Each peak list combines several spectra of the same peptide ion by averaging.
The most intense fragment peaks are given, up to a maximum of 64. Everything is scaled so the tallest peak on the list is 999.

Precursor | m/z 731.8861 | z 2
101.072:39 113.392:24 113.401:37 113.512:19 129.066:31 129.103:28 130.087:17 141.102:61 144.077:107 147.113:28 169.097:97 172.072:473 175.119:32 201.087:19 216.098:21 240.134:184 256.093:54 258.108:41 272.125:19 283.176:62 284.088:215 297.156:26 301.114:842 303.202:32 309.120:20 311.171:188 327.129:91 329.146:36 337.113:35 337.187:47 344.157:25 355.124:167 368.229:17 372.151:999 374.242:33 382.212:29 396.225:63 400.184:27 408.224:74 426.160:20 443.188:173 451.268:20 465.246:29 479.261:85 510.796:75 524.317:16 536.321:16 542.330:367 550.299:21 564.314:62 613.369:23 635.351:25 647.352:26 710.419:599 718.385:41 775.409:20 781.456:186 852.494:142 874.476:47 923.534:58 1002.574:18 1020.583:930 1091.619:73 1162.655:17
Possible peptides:
1. [Carbamyl]-QEAAPAAAPAPAAGVK	secure, 99%
Modified residues: carbamylation on the N-terminus; Formula: C63H103N19O21; Cleavages seen: 13 of 15; Organism: Escherichia coli
Fragment annotation: 101.072 -> Imm-Q, 129.066 -> int(AG), 129.103 -> y1-H2O, 130.087 -> y1-NH3, 141.102 -> int(AP-CO), 144.077 -> a1, 147.113 -> y1, 169.097 -> int(AP), 172.072 -> b1, 201.087 -> int(EA), 240.134 -> int(AAP), 272.125 -> int(EAA), 284.088 -> b2-NH3, 297.156 -> int(PAAG), 301.114 -> b2, 303.202 -> y3, 311.171 -> int(AAPA), 337.187 -> int(APAP), 344.157 -> a3, 355.124 -> b3-NH3, 372.151 -> b3, 374.242 -> y4, 396.225 -> int(PAAGV), 408.224 -> int(PAAAP), 426.160 -> b4-NH3, 443.188 -> b4, 465.246 -> int(PAPAAG), 479.261 -> int(PAAAPA), 510.796 -> y12^2, 542.330 -> y6, 613.369 -> y7, 710.419 -> y8, 781.456 -> y9, 852.494 -> y10, 923.534 -> y11, 1020.583 -> y12, 1091.619 -> y13, 1162.655 -> y14

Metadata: Species: Escherichia coli. How were the ions fragmented? By HCD.